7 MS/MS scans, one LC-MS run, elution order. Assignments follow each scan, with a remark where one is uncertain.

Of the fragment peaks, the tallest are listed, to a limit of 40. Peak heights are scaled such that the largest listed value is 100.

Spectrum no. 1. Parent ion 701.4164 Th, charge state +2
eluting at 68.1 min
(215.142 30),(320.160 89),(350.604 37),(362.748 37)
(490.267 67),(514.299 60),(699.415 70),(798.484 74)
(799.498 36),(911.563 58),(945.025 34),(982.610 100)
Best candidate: VGYVAIVGKPNVGK at M+1 (90%)
Assigned peaks:
b3: 320.160
b5: 490.267
y5: 514.299
y7: 699.415
y8: 798.484
y9: 911.563
y10: 982.610

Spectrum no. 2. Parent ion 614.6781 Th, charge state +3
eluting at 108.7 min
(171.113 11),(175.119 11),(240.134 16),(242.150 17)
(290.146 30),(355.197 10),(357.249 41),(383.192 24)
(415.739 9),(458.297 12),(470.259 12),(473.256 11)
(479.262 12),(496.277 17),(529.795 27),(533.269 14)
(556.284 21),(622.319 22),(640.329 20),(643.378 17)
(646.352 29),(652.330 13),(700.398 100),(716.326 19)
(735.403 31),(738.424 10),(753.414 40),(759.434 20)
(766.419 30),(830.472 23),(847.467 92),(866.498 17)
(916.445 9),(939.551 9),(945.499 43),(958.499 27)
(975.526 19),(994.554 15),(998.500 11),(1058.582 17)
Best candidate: EKPEGVILQFGGQTPLK at M+1 (99%)
Assigned peaks:
b2-H2O: 240.134
int. LQ: 242.150
b3: 355.197
y3: 357.249
int. PEGV: 383.192
y4: 458.297
y9-H2O++: 479.262
y14+++: 496.277
b6-H2O: 622.319
b6: 640.329
y6: 643.378
y7: 700.398
b7-H2O: 735.403
b7: 753.414
y8: 847.467
b8: 866.498
y9-NH3: 958.499
y9: 975.526
b9: 994.554

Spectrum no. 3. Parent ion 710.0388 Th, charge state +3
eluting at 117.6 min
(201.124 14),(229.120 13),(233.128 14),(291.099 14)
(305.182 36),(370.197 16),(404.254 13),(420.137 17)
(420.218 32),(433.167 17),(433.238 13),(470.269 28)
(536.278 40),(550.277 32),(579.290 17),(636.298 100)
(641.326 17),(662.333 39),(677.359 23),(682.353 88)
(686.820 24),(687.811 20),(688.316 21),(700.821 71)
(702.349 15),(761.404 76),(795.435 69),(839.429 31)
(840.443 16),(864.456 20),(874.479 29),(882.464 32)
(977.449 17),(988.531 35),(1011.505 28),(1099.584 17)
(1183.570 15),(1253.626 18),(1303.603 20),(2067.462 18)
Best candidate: ARELPDISEQNLVEEVSAK at M+1 (99%)
Assigned peaks:
y2-NH3: 201.124
int. DI: 229.120
y3: 305.182
y4: 404.254
b4: 470.269
y10-NH3++: 550.277
y6: 662.333
b6: 682.353
y7: 761.404
b7: 795.435
b8-H2O: 864.456
y8: 874.479
b8: 882.464
y9: 988.531
b9: 1011.505
b11: 1253.626

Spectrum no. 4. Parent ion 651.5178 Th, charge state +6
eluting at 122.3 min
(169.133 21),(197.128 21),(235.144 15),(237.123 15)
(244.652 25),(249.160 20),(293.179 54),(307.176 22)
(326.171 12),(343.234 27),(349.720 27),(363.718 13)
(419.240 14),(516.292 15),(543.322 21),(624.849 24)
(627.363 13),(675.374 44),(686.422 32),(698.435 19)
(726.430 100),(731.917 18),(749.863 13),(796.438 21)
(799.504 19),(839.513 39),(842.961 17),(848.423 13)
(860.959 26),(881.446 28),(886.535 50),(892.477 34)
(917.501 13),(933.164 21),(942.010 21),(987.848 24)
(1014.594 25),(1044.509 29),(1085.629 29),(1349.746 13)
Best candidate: no peptide assigned

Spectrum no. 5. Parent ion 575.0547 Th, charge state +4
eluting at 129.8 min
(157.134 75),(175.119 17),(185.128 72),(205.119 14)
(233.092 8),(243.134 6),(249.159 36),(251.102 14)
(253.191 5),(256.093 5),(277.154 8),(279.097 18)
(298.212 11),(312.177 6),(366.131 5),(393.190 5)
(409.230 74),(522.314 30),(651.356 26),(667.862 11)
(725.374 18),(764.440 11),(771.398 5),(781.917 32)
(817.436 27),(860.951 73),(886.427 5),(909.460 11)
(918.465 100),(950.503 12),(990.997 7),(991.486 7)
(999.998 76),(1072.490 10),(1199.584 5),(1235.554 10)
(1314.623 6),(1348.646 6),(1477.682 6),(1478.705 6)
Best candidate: IAIYDSALDRVEGELELPHR at M+1 (99%)
Assigned peaks:
a2: 157.134
y1: 175.119
b2: 185.128
y3++: 205.119
int. EL: 243.134
int. IY-CO: 249.159
int. YD-CO: 251.102
int. IY: 277.154
int. YD: 279.097
b3: 298.212
y2: 312.177
int. YDS: 366.131
y3: 409.230
y4: 522.314
y5: 651.356
y11++: 667.862
y12++: 725.374
y6: 764.440
y13++: 781.917
y14++: 817.436
y15++: 860.951
y16-H2O++: 909.460
y16++: 918.465
y8: 950.503
y17-H2O++: 990.997
y17-NH3++: 991.486
y17++: 999.998

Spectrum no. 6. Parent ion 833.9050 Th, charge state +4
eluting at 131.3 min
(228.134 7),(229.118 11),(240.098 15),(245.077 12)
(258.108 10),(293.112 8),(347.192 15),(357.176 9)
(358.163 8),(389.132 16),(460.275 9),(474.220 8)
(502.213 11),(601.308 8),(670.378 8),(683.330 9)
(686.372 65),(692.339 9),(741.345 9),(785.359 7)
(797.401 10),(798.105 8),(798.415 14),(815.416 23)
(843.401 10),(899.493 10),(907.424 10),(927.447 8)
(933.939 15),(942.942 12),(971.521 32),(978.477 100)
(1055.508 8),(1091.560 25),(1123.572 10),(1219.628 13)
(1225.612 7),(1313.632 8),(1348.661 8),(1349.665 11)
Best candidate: GSDELGTVGSGNHFVEVQAVEQIYEPEIAEK at M+1 (90%)
Assigned peaks:
int. VQ: 228.134
int. VE: 229.118
int. EQ-H2O: 240.098
int. DE: 245.077
int. EQ: 258.108
int. YE: 293.112
y3: 347.192
int. EVQ: 357.176
int. DEL: 358.163
b4: 389.132
y4: 460.275
a5: 474.220
b5: 502.213
y10-H2O++: 601.308
y6: 686.372
b8-H2O: 741.345
y7-H2O: 797.401
y7: 815.416
b17++: 843.401
b18++: 907.424
b19-H2O++: 933.939
b19++: 942.942
y8: 978.477
y9: 1091.560
y10: 1219.628
y11: 1348.661
y11 isotope: 1349.665

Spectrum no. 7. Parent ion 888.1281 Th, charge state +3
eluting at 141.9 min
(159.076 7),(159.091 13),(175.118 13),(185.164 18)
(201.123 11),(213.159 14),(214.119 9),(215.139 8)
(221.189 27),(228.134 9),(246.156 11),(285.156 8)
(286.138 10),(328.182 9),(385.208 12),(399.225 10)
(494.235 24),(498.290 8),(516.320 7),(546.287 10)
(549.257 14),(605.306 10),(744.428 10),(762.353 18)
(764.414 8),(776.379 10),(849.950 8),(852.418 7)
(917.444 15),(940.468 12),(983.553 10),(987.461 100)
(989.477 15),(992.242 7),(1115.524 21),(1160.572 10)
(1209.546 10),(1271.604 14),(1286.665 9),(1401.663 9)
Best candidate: VLDGIVFIFSAVEGVQPQSEANWR at M+1 (90%)
Assigned peaks:
int. SA: 159.076
imm(W): 159.091
y1: 175.118
a2: 185.164
b2: 213.159
int. VQ: 228.134
int. GVQ: 285.156
int. LDG: 286.138
b3: 328.182
b4: 385.208
int. LDGI: 399.225
y8++: 494.235
b5: 498.290
y9-H2O++: 549.257
b7: 744.428
y6: 762.353
y8: 987.461
y9: 1115.524
y11: 1271.604

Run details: Organism(s): Aquifex aeolicus. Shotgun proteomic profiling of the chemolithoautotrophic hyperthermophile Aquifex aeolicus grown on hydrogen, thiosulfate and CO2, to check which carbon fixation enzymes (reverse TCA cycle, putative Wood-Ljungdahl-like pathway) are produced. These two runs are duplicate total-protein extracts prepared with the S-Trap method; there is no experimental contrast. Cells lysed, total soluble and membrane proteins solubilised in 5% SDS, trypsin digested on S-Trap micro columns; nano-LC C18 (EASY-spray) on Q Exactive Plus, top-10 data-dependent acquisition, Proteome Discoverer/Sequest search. Sample details: strain: VF5; material: cells; medium: SME mineral medium with H2/CO2 and thiosulfate; time: late exponential phase; extract: soluble fraction. Proteins were digested with trypsin. The data were collected using HCD fragmentation.